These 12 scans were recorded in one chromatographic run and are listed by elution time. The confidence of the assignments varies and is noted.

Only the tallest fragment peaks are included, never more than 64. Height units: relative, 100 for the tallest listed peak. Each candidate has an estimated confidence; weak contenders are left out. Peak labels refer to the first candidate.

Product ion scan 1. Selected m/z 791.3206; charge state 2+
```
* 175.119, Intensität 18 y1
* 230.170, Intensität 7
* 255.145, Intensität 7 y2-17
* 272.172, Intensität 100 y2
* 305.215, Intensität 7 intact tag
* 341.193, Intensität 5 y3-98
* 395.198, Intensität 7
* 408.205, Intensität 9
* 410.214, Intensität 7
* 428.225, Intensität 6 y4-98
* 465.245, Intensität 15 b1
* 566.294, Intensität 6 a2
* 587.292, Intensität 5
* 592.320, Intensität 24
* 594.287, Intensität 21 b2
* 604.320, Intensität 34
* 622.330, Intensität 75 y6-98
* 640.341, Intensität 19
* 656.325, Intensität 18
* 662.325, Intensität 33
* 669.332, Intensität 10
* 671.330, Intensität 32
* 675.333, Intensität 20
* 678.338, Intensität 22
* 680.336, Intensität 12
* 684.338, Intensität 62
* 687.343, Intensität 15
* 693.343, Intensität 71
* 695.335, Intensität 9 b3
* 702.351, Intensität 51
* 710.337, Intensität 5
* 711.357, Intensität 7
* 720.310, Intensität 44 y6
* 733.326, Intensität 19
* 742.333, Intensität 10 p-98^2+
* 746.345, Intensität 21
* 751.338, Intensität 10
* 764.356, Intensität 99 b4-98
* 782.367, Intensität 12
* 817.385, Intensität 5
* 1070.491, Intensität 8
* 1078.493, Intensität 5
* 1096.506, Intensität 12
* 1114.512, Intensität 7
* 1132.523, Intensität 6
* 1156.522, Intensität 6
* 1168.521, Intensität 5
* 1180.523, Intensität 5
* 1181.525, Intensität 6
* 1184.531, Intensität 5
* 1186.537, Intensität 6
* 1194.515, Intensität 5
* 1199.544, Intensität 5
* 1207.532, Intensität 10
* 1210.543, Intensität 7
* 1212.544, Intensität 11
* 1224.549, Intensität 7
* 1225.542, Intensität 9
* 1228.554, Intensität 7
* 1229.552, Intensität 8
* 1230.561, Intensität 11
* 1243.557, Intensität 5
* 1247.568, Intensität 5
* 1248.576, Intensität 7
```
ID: [+304.2071]-C[+57.0215]ETS[+79.9663]PPSS[+79.9663]PR 95%

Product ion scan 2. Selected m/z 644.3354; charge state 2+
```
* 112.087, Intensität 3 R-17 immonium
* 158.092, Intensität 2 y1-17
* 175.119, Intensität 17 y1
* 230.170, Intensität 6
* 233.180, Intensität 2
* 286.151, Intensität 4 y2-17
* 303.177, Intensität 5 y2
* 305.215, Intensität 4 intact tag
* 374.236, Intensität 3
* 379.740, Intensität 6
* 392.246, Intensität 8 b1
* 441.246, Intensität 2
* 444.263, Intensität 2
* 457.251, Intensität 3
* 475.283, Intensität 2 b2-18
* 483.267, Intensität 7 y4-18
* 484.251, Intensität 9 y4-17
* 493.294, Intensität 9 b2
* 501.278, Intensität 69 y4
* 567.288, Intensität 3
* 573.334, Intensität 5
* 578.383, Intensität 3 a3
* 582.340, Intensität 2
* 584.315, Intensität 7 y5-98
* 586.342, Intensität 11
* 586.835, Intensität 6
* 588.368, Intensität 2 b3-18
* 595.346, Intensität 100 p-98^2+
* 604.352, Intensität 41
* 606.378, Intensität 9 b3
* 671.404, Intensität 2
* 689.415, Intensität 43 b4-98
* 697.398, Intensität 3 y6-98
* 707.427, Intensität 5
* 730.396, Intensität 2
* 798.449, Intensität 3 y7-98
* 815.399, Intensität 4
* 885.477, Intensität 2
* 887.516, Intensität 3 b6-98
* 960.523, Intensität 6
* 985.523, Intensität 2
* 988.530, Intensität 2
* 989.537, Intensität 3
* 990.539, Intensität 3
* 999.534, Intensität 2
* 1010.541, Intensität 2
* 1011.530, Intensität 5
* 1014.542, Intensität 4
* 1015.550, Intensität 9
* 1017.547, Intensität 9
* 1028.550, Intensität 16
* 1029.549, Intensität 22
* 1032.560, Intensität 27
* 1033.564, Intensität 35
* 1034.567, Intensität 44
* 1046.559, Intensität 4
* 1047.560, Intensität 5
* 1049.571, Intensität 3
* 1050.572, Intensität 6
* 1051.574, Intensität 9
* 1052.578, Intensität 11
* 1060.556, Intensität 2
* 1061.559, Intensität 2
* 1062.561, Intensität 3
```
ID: [+304.2071]-STLT[+79.9663]PTQR 99%

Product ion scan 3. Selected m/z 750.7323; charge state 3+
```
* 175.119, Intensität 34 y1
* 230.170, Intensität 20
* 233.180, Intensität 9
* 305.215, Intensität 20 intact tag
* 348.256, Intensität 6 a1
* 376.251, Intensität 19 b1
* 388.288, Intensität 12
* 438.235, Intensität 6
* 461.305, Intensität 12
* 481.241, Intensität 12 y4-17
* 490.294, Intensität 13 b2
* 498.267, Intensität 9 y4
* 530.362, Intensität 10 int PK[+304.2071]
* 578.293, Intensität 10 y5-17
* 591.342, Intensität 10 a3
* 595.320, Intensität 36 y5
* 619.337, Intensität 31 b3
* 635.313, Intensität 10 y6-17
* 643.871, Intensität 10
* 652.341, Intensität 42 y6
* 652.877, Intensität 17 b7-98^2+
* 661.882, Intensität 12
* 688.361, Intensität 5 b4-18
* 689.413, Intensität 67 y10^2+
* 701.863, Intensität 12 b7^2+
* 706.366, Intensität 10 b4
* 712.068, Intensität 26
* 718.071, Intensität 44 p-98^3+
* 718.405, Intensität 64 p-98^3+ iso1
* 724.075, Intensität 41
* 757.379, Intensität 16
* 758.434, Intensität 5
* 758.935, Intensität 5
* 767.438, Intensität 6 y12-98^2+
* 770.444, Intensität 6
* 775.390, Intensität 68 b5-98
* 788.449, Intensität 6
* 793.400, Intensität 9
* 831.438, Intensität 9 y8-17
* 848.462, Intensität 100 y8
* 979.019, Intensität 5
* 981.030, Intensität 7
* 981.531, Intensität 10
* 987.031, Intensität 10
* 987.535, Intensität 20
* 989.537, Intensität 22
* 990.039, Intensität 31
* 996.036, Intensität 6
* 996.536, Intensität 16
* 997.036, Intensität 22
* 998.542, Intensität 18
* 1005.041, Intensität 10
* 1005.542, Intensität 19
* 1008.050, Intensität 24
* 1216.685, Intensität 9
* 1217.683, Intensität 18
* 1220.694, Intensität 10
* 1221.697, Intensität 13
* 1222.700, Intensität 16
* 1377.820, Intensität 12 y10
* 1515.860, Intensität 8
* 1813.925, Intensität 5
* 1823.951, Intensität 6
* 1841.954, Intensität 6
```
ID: [+304.2071]-ANESS[+79.9663]PK[+304.2071]PVGPPPER 98%

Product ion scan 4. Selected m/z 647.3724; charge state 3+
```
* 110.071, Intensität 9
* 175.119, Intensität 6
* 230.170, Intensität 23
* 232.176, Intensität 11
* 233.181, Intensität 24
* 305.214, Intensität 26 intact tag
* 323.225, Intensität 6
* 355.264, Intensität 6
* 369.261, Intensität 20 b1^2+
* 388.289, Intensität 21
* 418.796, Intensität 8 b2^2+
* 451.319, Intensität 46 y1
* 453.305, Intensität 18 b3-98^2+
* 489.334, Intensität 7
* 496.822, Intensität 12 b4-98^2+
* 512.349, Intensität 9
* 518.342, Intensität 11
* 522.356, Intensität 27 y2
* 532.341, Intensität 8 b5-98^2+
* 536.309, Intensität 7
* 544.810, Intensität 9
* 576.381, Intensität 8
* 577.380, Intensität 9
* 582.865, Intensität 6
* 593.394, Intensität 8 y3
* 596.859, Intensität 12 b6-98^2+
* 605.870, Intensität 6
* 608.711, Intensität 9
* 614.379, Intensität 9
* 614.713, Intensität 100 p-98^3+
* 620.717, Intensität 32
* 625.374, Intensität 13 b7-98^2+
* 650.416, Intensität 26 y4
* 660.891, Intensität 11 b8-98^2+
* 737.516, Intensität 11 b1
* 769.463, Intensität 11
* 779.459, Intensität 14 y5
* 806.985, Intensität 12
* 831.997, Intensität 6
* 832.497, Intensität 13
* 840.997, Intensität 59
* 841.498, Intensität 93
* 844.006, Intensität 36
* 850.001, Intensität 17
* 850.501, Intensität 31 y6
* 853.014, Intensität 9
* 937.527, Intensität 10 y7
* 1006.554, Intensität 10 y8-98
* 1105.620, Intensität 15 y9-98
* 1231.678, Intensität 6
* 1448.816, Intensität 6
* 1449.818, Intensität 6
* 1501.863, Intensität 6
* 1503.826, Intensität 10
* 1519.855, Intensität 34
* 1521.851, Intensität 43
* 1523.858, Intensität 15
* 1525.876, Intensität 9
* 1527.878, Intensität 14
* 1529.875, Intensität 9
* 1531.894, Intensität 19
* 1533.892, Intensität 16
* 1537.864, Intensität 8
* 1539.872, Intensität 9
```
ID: [+304.2071]-K[+304.2071]VS[+79.9663]SAEGAAK[+304.2071] 98%

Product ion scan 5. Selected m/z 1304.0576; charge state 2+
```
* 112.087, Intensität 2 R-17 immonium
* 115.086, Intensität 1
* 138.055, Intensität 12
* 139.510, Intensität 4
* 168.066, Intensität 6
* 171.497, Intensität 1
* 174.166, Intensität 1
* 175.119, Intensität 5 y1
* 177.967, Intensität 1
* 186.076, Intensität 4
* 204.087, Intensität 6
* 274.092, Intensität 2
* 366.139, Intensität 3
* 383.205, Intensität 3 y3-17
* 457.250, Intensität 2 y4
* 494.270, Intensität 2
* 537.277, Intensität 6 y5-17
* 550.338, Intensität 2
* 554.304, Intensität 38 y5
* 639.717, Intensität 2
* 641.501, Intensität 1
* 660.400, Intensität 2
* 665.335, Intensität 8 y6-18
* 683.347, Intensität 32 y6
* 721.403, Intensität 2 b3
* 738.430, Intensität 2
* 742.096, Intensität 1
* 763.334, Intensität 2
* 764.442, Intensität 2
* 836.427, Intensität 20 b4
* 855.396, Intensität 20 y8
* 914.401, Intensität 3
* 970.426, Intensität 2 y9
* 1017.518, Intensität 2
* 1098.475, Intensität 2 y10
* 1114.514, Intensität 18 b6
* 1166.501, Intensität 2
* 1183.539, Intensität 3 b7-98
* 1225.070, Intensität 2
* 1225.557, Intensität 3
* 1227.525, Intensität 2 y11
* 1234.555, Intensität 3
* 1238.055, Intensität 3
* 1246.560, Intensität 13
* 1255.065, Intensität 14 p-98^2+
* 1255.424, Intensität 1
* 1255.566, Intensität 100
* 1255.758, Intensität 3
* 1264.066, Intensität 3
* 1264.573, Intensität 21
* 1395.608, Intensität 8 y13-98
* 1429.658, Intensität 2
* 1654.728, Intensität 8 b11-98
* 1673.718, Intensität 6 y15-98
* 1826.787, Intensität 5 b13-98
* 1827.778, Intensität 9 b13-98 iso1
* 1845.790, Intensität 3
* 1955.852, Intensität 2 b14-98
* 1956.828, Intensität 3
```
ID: [+304.2071]-MREDYDS[+79.9663]VEQDGDEPGPQR 99%

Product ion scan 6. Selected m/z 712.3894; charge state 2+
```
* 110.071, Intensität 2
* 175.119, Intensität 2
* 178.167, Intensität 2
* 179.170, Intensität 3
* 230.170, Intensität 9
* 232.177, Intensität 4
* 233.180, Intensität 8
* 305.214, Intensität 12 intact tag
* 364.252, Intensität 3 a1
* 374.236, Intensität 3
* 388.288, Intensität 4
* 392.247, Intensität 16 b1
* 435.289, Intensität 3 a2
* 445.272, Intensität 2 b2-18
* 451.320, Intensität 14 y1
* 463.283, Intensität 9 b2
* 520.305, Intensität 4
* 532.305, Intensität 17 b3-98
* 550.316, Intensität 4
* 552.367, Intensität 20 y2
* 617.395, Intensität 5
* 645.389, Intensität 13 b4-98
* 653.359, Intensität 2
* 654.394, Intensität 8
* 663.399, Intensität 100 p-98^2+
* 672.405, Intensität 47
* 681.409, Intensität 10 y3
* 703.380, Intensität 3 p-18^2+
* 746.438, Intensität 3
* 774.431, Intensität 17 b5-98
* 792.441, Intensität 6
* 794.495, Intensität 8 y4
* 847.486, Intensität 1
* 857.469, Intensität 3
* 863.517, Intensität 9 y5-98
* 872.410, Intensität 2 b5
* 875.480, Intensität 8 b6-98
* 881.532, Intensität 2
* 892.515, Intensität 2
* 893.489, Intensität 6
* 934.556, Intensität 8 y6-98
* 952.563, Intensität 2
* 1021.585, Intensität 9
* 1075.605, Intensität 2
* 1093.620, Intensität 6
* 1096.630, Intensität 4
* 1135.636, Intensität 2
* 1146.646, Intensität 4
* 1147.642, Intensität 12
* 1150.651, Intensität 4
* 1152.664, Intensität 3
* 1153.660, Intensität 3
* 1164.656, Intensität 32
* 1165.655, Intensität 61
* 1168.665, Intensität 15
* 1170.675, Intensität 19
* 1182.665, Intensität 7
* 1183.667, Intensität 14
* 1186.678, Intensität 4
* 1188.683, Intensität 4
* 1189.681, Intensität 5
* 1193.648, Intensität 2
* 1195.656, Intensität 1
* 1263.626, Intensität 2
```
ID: [+304.2071]-SAS[+79.9663]LETK[+304.2071] 99%

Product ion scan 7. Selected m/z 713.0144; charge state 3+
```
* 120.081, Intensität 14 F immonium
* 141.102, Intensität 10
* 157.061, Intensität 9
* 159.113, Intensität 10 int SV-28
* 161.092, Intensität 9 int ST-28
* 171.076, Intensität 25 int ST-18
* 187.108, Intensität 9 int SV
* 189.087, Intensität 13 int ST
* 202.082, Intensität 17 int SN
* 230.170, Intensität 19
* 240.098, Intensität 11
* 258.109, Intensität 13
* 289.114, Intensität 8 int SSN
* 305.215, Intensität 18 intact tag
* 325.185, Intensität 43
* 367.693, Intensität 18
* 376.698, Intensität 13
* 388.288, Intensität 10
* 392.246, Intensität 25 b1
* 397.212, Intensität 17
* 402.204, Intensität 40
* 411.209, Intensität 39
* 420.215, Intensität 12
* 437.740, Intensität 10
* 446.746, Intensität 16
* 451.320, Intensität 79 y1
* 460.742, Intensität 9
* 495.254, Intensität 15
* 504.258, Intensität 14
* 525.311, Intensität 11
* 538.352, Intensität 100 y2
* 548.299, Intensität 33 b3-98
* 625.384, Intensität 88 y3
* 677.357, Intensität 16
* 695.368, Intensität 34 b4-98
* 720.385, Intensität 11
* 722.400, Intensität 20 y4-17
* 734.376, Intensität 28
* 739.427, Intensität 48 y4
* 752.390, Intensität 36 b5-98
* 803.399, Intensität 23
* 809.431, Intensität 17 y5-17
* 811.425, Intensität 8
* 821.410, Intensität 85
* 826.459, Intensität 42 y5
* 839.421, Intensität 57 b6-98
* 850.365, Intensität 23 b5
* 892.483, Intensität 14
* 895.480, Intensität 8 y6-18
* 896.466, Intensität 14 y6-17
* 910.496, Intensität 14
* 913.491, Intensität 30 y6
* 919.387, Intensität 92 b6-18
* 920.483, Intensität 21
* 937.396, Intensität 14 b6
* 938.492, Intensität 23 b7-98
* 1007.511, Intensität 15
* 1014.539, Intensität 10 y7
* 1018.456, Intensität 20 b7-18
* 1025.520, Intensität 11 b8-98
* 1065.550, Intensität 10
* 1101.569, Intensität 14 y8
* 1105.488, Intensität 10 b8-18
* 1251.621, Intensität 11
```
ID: [+304.2071]-SSS[+79.9663]FGSVSTSSNSSK[+304.2071] 55%; else [+304.2071]-SS[+79.9663]SFGSVSTSSNSSK[+304.2071] 40%

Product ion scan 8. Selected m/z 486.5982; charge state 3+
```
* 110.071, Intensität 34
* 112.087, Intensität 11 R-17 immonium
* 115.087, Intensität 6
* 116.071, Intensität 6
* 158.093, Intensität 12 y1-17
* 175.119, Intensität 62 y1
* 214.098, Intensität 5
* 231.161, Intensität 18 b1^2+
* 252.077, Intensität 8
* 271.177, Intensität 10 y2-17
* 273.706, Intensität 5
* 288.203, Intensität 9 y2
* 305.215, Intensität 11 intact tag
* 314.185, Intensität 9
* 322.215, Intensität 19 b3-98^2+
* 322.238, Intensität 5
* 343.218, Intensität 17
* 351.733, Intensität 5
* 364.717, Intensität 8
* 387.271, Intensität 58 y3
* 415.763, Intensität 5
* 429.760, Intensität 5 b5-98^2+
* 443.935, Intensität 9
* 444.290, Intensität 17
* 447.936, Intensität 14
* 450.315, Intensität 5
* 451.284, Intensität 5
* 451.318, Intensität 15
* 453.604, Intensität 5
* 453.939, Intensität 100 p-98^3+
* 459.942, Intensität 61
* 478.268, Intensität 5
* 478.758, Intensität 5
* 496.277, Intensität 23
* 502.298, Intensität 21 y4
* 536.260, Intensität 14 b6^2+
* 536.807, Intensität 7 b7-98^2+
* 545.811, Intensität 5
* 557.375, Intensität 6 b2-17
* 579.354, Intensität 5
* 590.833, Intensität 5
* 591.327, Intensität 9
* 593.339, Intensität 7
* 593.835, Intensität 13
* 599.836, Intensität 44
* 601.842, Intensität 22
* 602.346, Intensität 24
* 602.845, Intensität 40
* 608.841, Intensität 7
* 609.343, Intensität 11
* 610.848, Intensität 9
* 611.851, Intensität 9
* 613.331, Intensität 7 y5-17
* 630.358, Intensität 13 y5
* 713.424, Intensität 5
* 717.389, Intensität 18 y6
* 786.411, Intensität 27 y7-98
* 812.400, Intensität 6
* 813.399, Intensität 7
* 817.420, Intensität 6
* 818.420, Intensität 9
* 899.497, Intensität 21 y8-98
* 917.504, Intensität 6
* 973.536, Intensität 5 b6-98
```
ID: [+304.2071]-RLS[+79.9663]SQDVLR 98%

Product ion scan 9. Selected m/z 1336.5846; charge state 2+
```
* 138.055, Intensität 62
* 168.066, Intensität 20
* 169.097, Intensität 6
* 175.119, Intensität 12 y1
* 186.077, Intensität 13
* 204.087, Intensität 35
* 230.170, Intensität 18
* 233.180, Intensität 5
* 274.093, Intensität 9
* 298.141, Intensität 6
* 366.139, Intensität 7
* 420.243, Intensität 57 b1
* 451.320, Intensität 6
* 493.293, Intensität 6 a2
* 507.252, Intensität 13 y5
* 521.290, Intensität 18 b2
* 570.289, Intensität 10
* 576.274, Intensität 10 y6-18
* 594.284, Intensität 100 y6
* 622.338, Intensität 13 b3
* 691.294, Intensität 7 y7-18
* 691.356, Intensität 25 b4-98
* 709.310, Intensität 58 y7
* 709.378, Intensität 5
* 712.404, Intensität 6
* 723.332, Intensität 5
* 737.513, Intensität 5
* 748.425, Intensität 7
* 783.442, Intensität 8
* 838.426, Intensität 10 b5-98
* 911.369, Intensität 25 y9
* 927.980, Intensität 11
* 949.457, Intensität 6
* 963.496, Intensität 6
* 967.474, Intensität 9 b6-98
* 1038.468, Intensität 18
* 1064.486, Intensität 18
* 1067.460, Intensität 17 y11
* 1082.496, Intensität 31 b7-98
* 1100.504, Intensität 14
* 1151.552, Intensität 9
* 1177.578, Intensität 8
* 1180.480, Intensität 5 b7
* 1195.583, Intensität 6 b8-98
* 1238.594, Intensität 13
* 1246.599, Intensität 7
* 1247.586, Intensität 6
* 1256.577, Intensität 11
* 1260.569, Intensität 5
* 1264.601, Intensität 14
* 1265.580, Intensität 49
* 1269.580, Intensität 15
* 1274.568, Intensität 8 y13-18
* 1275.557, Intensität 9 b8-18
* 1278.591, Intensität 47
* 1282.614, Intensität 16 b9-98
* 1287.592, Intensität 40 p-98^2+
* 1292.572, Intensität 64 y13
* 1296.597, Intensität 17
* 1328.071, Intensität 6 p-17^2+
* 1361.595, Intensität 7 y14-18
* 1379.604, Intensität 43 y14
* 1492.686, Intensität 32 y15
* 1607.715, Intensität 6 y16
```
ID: [+304.2071]-DTTS[+79.9663]FEDISPQGVSDDSSTGSR 98%

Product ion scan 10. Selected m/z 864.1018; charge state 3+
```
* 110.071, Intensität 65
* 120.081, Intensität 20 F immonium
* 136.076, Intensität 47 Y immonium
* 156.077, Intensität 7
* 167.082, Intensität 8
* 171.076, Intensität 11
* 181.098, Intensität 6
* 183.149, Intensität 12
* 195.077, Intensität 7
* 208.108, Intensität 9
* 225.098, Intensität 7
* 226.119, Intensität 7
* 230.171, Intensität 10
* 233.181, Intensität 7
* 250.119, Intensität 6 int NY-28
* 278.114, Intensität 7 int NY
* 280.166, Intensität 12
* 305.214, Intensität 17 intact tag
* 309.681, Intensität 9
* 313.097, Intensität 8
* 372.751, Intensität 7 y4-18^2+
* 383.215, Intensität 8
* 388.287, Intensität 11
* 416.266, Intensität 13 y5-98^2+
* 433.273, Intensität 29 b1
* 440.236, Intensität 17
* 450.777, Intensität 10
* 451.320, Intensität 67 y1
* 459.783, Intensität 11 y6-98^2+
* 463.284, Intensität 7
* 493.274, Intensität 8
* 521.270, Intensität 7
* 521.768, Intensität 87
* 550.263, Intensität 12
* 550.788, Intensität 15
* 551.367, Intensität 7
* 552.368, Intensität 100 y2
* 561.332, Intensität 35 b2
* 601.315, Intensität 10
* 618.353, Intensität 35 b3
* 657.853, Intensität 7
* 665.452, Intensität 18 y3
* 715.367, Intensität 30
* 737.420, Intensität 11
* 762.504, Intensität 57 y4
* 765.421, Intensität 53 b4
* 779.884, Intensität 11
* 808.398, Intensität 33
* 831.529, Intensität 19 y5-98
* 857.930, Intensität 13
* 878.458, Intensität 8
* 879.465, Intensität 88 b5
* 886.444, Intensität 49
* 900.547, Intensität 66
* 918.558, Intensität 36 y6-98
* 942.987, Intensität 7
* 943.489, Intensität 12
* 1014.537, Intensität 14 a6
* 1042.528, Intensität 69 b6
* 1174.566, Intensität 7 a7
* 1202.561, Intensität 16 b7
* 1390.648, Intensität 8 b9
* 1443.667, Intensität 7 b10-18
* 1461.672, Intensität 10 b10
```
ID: [+304.2071]-QQGFNYC[+57.0215]TSAISS[+79.9663]PLTK[+304.2071] 99%

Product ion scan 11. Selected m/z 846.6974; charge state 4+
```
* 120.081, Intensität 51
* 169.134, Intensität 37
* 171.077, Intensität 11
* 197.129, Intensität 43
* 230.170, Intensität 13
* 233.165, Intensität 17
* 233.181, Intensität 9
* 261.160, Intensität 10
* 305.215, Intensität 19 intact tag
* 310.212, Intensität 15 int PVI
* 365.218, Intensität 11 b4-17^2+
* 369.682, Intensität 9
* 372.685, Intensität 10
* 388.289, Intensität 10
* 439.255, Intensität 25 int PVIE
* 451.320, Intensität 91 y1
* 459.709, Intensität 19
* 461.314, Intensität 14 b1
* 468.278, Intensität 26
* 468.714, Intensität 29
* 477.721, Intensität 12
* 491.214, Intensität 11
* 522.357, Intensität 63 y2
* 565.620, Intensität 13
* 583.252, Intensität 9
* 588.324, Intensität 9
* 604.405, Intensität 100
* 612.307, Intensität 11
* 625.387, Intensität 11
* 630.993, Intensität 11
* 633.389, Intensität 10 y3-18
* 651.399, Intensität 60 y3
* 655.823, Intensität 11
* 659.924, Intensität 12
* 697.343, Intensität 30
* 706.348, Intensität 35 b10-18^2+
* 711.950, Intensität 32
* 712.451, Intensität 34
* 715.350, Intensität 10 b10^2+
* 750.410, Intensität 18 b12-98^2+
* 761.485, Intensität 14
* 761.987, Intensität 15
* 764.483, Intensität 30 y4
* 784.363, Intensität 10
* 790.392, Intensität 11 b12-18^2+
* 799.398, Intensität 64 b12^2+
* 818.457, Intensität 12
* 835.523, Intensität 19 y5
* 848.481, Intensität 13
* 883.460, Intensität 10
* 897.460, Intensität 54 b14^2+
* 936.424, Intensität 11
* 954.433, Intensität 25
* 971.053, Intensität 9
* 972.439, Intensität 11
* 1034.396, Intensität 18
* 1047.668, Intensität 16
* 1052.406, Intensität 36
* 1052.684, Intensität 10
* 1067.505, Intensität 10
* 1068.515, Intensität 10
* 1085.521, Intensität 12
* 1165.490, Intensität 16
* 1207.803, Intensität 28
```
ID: [+304.2071]-RPSTSQTVST[+79.9663]PAPVPVIESTEAIEAK[+304.2071] 45%; else [+304.2071]-RPSTSQTVS[+79.9663]TPAPVPVIESTEAIEAK[+304.2071] 20%; else [+304.2071]-RPSTSQT[+79.9663]VSTPAPVPVIESTEAIEAK[+304.2071] 10%; else [+304.2071]-RPSTS[+79.9663]QTVSTPAPVPVIESTEAIEAK[+304.2071] 5%; else something else 20%

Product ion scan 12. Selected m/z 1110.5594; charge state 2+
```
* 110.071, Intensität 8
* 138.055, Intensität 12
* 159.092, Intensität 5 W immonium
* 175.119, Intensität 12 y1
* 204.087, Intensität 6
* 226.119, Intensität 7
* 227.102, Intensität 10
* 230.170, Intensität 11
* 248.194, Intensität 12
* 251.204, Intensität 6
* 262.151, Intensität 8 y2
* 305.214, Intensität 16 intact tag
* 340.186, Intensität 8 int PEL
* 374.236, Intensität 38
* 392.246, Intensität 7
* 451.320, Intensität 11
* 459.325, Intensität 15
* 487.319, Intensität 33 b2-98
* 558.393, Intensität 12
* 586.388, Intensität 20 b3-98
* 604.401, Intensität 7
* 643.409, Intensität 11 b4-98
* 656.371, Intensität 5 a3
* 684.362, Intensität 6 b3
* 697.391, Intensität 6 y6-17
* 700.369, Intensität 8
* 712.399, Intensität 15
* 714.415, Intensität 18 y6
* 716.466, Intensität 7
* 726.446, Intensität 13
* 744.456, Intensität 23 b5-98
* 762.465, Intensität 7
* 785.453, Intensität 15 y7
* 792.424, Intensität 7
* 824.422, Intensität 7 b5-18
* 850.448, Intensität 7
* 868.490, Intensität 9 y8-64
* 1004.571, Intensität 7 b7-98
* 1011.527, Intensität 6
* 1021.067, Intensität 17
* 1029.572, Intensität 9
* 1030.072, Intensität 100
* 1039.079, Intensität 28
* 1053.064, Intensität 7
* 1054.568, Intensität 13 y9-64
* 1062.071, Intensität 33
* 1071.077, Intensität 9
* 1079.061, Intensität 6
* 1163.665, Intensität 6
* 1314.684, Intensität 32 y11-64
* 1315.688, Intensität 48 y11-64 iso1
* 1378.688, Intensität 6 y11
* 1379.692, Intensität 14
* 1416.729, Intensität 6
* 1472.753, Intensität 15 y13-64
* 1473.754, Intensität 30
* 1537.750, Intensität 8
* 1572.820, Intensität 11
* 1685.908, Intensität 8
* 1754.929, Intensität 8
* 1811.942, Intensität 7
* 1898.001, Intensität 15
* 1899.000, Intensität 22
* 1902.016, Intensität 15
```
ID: [+304.2071]-S[+79.9663]LVGTPYWM[+15.9949]APELISR 99%

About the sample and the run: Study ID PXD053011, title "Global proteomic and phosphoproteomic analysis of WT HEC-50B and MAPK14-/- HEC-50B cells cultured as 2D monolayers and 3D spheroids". Taxonomy: Homo sapiens. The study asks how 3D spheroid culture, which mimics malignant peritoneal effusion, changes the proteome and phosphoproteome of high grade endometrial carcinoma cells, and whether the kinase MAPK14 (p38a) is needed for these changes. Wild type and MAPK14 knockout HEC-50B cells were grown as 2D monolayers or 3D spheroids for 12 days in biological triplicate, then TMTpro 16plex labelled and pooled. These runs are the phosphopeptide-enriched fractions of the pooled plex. Experimental condition: strain: HEC-50B; material: cells; time: 12 days culture; extract: phosphopeptides (Fe-NTA enrichment); mixed conditions: wild type and MAPK14 knockout, 2D monolayer and 3D spheroid; fraction: 2. Enzyme: trypsin. The instrument in this experiment was Orbitrap Exploris 480; ions were fragmented by HCD.